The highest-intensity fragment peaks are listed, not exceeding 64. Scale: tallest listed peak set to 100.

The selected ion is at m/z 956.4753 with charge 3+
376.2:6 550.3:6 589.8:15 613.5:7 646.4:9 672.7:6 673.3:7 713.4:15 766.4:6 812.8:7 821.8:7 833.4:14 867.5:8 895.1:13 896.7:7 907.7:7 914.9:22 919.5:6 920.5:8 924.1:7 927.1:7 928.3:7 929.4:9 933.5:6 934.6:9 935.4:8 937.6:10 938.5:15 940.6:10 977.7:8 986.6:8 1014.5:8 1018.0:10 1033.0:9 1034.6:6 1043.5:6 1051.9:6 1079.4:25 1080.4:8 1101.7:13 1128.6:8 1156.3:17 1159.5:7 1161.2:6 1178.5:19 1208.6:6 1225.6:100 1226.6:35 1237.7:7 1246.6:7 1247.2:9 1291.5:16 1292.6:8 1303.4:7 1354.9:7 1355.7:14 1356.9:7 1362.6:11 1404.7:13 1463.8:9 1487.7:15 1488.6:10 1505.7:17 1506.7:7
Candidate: (+229.16)-GAESSGDMDVLLTHPNFTSESSK(+229.16) 0.99
Chemical formula: C116[13C]8H197N29[15N]2O44S; Calculated monoisotopic mass: 2866.4060 Da; Intensity explained: 57%; Cleavages seen: 13 of 22; From protein: DNA polymerase beta (Polb, Q8K409); Residues: 184-206; Protein's organism: Mus musculus; Precursor neutral mass: 2866.404 Da
Identified fragments: y1 (376.2) | y3 (550.3) | b10 2+ (589.8) | y9 2+ (613.5) | b11 2+ (646.4) | y5 (766.4) | b14 2+ (821.8) | b7 (833.4) | y6 (867.5) | y14 2+ (895.1) | y7 (1014.5) | y16 2+ (1018.0) | b9 (1079.4) | b9 13C (1080.4) | y8 (1128.6) | b20 2+ (1159.5) | b10 (1178.5) | y9-NH3 (1208.6) | y9 (1225.6) | y9 13C (1226.6) | b22-H2O 2+ (1237.7) | b11 or y22 2+ (1291.5) | y10 (1362.6) | b12 (1404.7) | y11 (1463.8) | b13-H2O (1487.7) | b13-H2O 13C (1488.6) | b13 (1505.7) | b13 13C (1506.7)

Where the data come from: Origin (species): Mus musculus. The enzyme used for digestion was trypsin. Spectra from Orbitrap Fusion Lumos, fragmentation method CID. Fragment tolerance: 0.5 m/z.